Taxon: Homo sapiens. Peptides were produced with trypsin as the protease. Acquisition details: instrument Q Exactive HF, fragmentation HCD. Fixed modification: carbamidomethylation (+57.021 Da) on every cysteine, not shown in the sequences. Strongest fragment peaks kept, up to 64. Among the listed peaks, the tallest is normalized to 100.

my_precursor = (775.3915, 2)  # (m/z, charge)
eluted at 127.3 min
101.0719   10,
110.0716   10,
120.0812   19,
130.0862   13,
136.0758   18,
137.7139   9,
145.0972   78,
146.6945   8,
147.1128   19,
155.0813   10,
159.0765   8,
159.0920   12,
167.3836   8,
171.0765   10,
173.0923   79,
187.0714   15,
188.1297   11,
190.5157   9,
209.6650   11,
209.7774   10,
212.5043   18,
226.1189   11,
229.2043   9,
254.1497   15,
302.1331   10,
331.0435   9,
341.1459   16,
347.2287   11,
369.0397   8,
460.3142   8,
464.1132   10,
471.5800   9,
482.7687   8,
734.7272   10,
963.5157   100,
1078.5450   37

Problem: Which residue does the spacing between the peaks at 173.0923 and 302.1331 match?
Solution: A gap of 129.0408 fits glutamate (E), residue mass 129.0426.

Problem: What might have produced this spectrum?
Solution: TAEGLDPENYLSIK
Confidence: 99%

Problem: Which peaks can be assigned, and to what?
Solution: y8 at 963.5157, b2 at 173.0923, a2 at 145.0972, y9 at 1078.5450, y1 at 147.1128, imm(Y) at 136.0758, b4-H2O at 341.1459, int(EG) at 187.0714, y1-NH3 at 130.0862, y3 at 347.2287, b2-H2O at 155.0813, b3 at 302.1331, int(EG-CO) at 159.0765, y4 at 460.3142

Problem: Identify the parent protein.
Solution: Nidogen-2 (NID2, Q14112), residues 632 to 645.